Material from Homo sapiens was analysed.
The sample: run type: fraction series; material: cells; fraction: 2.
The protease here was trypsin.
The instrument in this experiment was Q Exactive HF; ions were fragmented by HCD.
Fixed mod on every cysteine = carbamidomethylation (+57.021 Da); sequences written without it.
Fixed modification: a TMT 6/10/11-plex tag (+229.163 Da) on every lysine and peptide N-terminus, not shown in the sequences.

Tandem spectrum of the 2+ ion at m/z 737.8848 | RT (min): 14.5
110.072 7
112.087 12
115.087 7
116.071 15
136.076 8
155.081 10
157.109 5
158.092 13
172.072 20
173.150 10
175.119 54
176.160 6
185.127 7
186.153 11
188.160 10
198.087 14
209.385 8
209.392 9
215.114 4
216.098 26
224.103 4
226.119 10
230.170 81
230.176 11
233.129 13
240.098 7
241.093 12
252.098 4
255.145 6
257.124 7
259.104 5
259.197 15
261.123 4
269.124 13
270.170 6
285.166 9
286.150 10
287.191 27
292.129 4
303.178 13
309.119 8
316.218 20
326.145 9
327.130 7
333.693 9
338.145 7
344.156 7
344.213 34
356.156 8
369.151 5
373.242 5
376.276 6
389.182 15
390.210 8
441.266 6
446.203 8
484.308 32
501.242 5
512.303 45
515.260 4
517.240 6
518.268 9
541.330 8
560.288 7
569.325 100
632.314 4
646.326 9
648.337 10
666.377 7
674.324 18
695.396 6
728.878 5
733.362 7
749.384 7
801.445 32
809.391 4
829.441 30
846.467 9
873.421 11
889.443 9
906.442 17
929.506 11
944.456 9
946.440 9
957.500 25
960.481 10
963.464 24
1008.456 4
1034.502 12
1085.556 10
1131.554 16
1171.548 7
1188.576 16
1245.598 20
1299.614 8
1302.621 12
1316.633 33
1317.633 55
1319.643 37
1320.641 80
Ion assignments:
- 112.087: R-NH3 immonium
- 136.076: Y immonium
- 157.109: y1-H2O
- 158.092: y1-NH3
- 175.119: y1
- 226.119: internal-GPA
- 230.170: whole tag
- 259.197: a1
- 285.166: y2-H2O
- 286.150: y2-NH3
- 287.191: b1
- 303.178: y2
- 316.218: a2
- 326.145: internal-QQS-H2O
- 344.156: internal-QQS
- 344.213: b2
- 389.182: internal-PYQ
- 390.210: y3
- 441.266: b3
- 446.203: internal-GPYQ
- 484.308: a4
- 501.242: y4-NH3
- 512.303: b4
- 517.240: internal-PYQQ
- 518.268: y4
- 541.330: a5
- 569.325: b5
- 646.326: y5
- 666.377: b6
- 728.878: precursor-H2O++
- 801.445: a7
- 809.391: y6
- 829.441: b7
- 906.442: y7
- 929.506: a8
- 946.440: y8-NH3
- 957.500: b8
- 963.464: y8
- 1034.502: y9
- 1085.556: b9
- 1131.554: y10
- 1171.548: y11-NH3
- 1188.576: y11
Possible sequences:
1. GGPAGPYQQSQR (prob. 0.99)
Matched intensity: 54%
Backbone bonds with an ion: 11 of 11
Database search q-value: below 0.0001
Source protein: Nondiscriminating glutamyl-tRNA synthetase EARS2, mitochondrial (EARS2, Q5JPH6)
Location: 109-120
Protein's organism: Homo sapiens
Neutral mass: 1473.755 Da